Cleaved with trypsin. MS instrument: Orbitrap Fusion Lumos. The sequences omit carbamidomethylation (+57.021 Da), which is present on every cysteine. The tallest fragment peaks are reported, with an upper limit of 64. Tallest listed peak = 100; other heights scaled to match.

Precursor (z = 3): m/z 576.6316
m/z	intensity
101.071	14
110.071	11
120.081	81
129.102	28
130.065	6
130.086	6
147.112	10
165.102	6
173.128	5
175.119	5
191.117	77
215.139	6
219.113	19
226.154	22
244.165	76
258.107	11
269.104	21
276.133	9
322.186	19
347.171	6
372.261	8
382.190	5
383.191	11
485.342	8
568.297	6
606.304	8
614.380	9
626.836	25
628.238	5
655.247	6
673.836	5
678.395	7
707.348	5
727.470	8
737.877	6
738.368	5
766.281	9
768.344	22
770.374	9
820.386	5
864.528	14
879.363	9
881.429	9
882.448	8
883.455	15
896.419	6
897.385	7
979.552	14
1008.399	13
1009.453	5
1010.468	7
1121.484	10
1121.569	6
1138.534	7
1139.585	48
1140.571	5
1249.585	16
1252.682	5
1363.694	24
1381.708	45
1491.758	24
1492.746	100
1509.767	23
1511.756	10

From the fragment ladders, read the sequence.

The precursor has m/z 576.6316 and charge 3+, which gives a neutral mass of 1726.873 Da.

y ladder as read from the C-terminus, with water plus a proton (19.018) as the base:
y1 147.112: +128.094 = K
y2 244.165: +97.053 = P
y3 372.261: +128.096 = K
y4 485.342: +113.081 = L/I
y5 614.380: +129.038 = E
y6 727.470: +113.090 = L/I
y7 864.528: +137.058 = H
y8 979.552: +115.024 = D
y9 1139.585: +160.033 = C(+57.02)
y10 1252.682: +113.097 = L/I
y11 1381.708: +129.026 = E
y12 1509.767: +128.059 = Q
MH+ exceeds the last y ion by 218.11, corresponding to a gap that could be A + F

We read the b series from the N-terminus, starting from a proton (1.007):
b2 219.113: +218.106 = a gap that could be A + F
b3 347.171: +128.058 = Q

The steps fix {218.106}QELCDHLELKPK, where a mass stands for residues that they leave open. Leu and Ile weigh the same, so both are written L.

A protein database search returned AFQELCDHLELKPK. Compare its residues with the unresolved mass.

218.106: AF, 218.106 by calculation
Whole peptide: calculated 1726.871 Da, measured 1726.873.

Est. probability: 0.99
Identified fragments: 101.071 imm(Q); 110.071 imm(H); 120.081 imm(F); 129.102 y1-18; 130.086 y1-17; 147.112 y1; 191.117 a2; 219.113 b2; 226.154 y2-18; 244.165 y2; 258.107 internal-QE; 276.133 internal-FQ; 347.171 b3; 372.261 y3; 485.342 y4; 614.380 y5; 626.836 y10(2+); 727.470 y6; 864.528 y7; 979.552 y8; 1121.569 y9-18; 1139.585 y9; 1252.682 y10; 1363.694 y11-18; 1381.708 y11; 1491.758 y12-18; 1492.746 y12-17; 1509.767 y12